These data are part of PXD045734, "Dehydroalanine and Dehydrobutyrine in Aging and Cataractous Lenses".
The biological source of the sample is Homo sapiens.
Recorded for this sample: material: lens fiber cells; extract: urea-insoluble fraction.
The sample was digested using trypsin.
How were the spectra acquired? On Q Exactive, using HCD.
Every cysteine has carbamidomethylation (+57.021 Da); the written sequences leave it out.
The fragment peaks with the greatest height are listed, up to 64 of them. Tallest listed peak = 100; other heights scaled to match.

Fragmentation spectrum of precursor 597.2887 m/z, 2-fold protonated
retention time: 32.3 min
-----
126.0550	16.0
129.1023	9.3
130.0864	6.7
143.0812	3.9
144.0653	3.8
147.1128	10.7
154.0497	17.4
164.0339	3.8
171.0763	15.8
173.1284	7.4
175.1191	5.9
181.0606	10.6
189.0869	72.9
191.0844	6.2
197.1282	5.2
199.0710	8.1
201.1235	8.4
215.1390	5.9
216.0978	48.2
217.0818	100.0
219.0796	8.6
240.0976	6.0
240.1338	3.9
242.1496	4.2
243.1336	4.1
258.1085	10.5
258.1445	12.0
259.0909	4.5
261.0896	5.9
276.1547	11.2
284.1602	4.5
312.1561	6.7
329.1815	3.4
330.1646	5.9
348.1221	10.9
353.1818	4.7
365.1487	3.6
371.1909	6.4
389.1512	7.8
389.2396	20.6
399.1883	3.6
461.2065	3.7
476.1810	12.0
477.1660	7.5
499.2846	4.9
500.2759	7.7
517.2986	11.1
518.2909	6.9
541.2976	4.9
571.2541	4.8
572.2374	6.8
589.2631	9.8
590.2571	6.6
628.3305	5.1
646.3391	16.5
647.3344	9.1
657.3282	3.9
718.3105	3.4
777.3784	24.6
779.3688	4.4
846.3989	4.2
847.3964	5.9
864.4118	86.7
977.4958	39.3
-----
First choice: SQ[Deamidated]ISMEQLEK (confidence 0.98)
Modifications: deamidation on Q2; Molecular formula: C49H84N12O20S; Theoretical neutral mass: 1192.5646 Da; Share of listed intensity explained: 72%; Bond coverage: 8 of 9; Protein: Carbonic anhydrase 14 (CA14, Q9ULX7); Species: Homo sapiens; Neutral mass: 1192.563 Da
Peak identities:
y1-H2O	129.1023
y1-NH3	130.0864
y1	147.1128
internal IS-CO	173.1284
a2	189.0869
internal SM-CO	191.0844
b2-H2O	199.0710
internal IS	201.1235
internal Q[Deamidated]I-CO	215.1390
b2	217.0818
internal SM	219.0796
internal EQ-H2O	240.0976
internal QL	242.1496
internal Q[Deamidated]I	243.1336
internal EQ	258.1085
y2-H2O	258.1445
internal ME	261.0896
y2	276.1547
b3-H2O	312.1561
b3	330.1646
internal SME	348.1221
internal EQL-H2O	353.1818
internal EQL	371.1909
internal MEQ	389.1512
y3	389.2396
b4-H2O	399.1883
internal Q[Deamidated]ISM	461.2065
internal SMEQ	476.1810
y4-H2O	499.2846
y4-NH3	500.2759
y4	517.2986
y5-H2O	628.3305
y5	646.3391
y6	777.3784
y7-H2O	846.3989
y7	864.4118
y8	977.4958